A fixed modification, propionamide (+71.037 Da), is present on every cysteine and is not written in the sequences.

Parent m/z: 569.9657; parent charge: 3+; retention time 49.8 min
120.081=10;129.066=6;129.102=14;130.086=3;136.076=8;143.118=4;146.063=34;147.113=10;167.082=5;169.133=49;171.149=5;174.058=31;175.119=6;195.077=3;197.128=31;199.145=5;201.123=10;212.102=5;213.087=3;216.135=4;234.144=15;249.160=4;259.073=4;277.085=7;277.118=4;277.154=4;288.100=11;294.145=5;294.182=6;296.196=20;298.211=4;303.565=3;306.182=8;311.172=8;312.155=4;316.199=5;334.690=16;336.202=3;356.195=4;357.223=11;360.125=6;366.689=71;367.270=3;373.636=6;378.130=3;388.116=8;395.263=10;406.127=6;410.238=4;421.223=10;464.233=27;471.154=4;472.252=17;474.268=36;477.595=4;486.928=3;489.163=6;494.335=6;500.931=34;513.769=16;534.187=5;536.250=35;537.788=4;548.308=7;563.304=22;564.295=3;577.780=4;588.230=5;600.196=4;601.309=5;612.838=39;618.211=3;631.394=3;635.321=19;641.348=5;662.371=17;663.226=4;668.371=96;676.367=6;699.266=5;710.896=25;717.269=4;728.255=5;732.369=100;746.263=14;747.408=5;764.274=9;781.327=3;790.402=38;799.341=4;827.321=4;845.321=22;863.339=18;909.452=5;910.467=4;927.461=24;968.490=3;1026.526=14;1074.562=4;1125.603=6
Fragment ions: 129.102 -> y(1)-H2O, 130.086 -> y(1)-NH3, 146.063 -> a(1), 147.113 -> y(1), 174.058 -> b(1), 216.135 -> y(2)-H2O, 234.144 -> y(2), 288.100 -> b(2), 296.196 -> internal PVV, 298.211 -> internal VVV, 311.172 -> internal NPV, 336.202 -> internal VVH, 395.263 -> internal PVVV, 410.238 -> internal NPVV, 464.233 -> y(10) 2+, 474.268 -> y(15) 3+, 494.335 -> internal PVVVV, 513.769 -> y(11) 2+, 548.308 -> y(5), 563.304 -> y(12) 2+, 564.295 -> p-NH3 3+, 612.838 -> y(13) 2+, 631.394 -> internal PVVVVH, 662.371 -> y(14) 2+, 676.367 -> y(7), 710.896 -> y(15) 2+, 790.402 -> y(9), 909.452 -> y(10)-H2O, 927.461 -> y(10), 1026.526 -> y(11), 1125.603 -> y(12)
Peptide call: [+42.0106]-MNPVVVVHGGGASNISK (confidence 99%)
Calculated monoisotopic mass: 1706.8774 Da
Intensity explained: 37%
Backbone bonds with an ion: 12 of 16
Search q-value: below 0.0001
Stretches of unproven order: G11-A12, S13-I15
Probably co-isolated: GAEEM[+15.9949]ETVIPVDVM[+15.9949]R, 3+, precursor 569.94. Ions: 129.066 -> b(2), 175.119 -> y(1), 421.223 -> y(3), 534.187 -> b(5), 536.250 -> y(4), 635.321 -> y(5), 663.226 -> b(6), 732.369 -> y(6), 764.274 -> b(7), 863.339 -> b(8)

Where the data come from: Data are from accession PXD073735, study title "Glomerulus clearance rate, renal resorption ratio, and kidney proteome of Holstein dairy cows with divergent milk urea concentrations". Biological source: Bos taurus. Sample details: strain: German Holstein; material: kidney cortex and medulla; medium: total mixed ration, 15% crude protein. Digest: trypsin. Spectrometer: Q Exactive HF.